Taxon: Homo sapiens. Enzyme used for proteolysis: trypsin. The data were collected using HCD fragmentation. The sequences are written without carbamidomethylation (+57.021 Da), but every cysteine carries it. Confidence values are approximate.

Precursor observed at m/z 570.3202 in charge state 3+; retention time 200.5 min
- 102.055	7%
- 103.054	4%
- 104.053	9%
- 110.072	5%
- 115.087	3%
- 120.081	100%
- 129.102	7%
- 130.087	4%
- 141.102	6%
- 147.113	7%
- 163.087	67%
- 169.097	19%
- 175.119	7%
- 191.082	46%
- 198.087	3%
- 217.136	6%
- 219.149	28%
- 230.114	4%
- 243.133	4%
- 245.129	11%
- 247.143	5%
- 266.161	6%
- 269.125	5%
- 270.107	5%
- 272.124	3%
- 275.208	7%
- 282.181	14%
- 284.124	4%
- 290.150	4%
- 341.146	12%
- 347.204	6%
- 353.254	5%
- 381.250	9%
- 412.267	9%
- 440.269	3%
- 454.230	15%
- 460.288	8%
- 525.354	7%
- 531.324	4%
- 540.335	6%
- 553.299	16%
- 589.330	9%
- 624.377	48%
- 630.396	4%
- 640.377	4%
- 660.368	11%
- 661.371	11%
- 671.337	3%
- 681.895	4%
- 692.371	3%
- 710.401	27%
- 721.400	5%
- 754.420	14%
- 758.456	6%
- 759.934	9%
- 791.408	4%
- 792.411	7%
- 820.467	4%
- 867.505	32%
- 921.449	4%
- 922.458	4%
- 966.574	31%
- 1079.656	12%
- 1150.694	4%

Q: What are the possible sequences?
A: (+43.01)-FVGDPALVLNDIHKK
Estimated confidence: 99%

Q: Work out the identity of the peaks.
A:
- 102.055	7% unassigned
- 103.054	4% unassigned
- 104.053	9% unassigned
- 110.072	5% imm H
- 115.087	3% unassigned
- 120.081	100% imm F
- 129.102	7% y1-H2O
- 130.087	4% y1-NH3
- 141.102	6% int. PA-CO
- 147.113	7% y1
- 163.087	67% a1
- 169.097	19% int. PA
- 175.119	7% unassigned
- 191.082	46% b1
- 198.087	3% unassigned
- 217.136	6% unassigned
- 219.149	28% unassigned
- 230.114	4% unassigned
- 243.133	4% unassigned
- 245.129	11% unassigned
- 247.143	5% unassigned
- 266.161	6% int. HK
- 269.125	5% unassigned
- 270.107	5% int. GDP
- 272.124	3% int. VGD
- 275.208	7% y2
- 282.181	14% int. PAL
- 284.124	4% int. DPA
- 290.150	4% b2
- 341.146	12% int. GDPA
- 347.204	6% unassigned
- 353.254	5% unassigned
- 381.250	9% int. PALV
- 412.267	9% y3
- 440.269	3% unassigned
- 454.230	15% unassigned
- 460.288	8% unassigned
- 525.354	7% y4
- 531.324	4% y9-H2O 2+
- 540.335	6% y9 2+
- 553.299	16% unassigned
- 589.330	9% unassigned
- 624.377	48% y11 2+
- 630.396	4% unassigned
- 640.377	4% y5
- 660.368	11% unassigned
- 661.371	11% unassigned
- 671.337	3% unassigned
- 681.895	4% y12 2+
- 692.371	3% unassigned
- 710.401	27% y13 2+
- 721.400	5% unassigned
- 754.420	14% y6
- 758.456	6% unassigned
- 759.934	9% y14 2+
- 791.408	4% unassigned
- 792.411	7% unassigned
- 820.467	4% unassigned
- 867.505	32% y7
- 921.449	4% unassigned
- 922.458	4% unassigned
- 966.574	31% y8
- 1079.656	12% y9
- 1150.694	4% y10

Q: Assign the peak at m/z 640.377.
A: m/z: 640.377 | Ion: y5 | Description: the last 5 residues (DIHKK), charge 1+

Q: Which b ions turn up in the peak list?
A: b1 and b2.